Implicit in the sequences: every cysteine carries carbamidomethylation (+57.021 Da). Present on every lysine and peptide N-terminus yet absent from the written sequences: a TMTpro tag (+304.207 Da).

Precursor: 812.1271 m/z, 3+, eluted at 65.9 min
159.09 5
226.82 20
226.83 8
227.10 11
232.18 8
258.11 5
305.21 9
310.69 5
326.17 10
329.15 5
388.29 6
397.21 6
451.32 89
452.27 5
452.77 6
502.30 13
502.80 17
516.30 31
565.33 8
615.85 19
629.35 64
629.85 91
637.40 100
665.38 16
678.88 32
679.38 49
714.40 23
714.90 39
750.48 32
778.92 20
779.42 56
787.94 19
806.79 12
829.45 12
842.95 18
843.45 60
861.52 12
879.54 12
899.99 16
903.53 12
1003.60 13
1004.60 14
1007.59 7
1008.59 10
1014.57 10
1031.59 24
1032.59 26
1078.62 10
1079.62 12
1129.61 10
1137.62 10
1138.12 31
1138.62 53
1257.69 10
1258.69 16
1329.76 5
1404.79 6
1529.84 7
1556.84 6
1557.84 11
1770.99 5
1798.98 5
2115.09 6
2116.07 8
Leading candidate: RLNSQQPEVAEQLWK
Assignment confidence: 0.99
Modified residues: only the fixed ones; Molecular formula: C96[13C]14H178N26[15N]4O31; Intensity explained: 61%; Bond coverage: 9 of 14; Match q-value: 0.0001; Order not shown by the fragments: R1-Q5, P7-E8
Annotated peaks: 637.40 -> y2, 629.85 -> b8^2 M+1, 451.32 -> y1, 629.35 -> b8^2, 679.38 -> b9^2 M+1, 714.90 -> b10^2 M+1, 750.48 -> y3, 678.88 -> b9^2, 516.30 -> b6^2, 1032.59 -> b6 M+1, 1031.59 -> b6, 714.40 -> b10^2, 778.92 -> b11^2, 842.95 -> b12^2, 1004.60 -> a6 M+1, 1003.60 -> a6, 903.53 -> b5, 1079.62 -> y6 M+1, 861.52 -> y4-NH3, 1557.84 -> b11 M+1, 1078.62 -> y6, 1014.57 -> b6-NH3, 326.17 -> int(PEV), 1257.69 -> b8, 305.21 -> intact tag, 1556.84 -> b11, 397.21 -> int(PEVA), 329.15 -> int(AEQ), 159.09 -> imm W, 310.69 -> y2-NH3^2, 452.27 -> b5^2

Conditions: Protease: trypsin. Run on Orbitrap Fusion Lumos.